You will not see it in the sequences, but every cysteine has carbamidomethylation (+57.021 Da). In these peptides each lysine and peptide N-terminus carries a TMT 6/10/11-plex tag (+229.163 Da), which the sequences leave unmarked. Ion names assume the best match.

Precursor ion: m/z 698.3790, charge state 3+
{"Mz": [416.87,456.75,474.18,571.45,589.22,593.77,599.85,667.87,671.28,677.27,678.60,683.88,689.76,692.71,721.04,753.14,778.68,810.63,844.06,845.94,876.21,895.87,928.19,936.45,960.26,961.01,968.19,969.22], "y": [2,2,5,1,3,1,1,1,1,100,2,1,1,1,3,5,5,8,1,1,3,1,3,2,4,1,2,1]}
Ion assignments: 474.18 [y4] | 589.22 [y5] | 876.21 [y15++] | 416.87 [b5++] | 753.14 [b11++] | 810.63 [b12++] | 960.26 [b15++]
Best match: LIGYRPLVTM(+15.99)DDAVER
How sure: confident, 99%
Modifications: oxidation on M10 | Formula: C89[13C]4H154N23[15N]O28S | Monoisotopic mass: 2092.1190 Da | Bond coverage: 5 of 15 | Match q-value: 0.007 | Neutral mass: 2092.115 Da | Order not fixed by the main ion series: I2-R5, P6-D11, A13-E15

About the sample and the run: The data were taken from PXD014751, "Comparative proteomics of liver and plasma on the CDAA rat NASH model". Biological source: Rattus norvegicus. Recorded for this sample: strain: Han Wistar (RjHan:WI); time: 12 weeks on diet; diet: CDAA and CSAA animals mixed in one TMT plex. The proteins were cleaved with trypsin. Instrument and fragmentation method: Orbitrap Fusion Lumos, CID. Expect fragment mass errors of up to 0.5 m/z.